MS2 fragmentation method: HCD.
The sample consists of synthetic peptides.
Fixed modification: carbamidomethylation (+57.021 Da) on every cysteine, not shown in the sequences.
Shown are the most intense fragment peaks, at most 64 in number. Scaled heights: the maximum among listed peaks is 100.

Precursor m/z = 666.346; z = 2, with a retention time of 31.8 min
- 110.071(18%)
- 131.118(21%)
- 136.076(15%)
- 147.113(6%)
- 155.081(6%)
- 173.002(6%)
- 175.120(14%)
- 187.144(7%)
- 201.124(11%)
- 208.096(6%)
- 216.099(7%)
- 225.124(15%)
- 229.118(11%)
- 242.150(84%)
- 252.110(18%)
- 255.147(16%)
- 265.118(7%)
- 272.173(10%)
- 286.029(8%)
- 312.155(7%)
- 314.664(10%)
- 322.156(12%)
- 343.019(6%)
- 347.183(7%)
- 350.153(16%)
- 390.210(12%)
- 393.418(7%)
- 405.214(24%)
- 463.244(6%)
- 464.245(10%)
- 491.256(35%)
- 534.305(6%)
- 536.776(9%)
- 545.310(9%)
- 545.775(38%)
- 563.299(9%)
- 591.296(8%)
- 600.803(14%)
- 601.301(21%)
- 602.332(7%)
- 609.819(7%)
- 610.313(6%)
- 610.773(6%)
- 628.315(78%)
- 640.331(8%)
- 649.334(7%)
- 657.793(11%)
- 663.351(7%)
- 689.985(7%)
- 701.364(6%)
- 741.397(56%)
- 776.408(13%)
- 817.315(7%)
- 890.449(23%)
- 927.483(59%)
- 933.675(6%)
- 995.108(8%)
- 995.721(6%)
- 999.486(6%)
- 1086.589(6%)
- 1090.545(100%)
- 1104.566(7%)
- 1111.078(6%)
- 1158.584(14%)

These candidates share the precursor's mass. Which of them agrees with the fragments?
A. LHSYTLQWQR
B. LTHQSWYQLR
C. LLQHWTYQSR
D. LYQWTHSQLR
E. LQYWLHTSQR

Best fit: E

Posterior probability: 99%
Assignments: y1 +R 175.120 | y3 +SQ 390.210 | y4 +T 491.256 | y5 +H 628.315 | y5++ 314.664 | y6 +L 741.397 | y7 +W 927.483 | y7++ 464.245 | y8 +Y 1090.545 | y8++ 545.775 | b2 +LQ 242.150 | b3 +Y 405.214 | b4 +W 591.296 | y5-H2O 610.313 | y8-H2O++ 536.776 | y9-H2O++ 600.803 | y9-NH3++ 601.301 | b2-NH3 225.124 | a4 563.299 | internal-SQ 216.099 | internal-YW-CO 322.156 | internal-YW 350.153 | Imm-H 110.071 | Imm-Y 136.076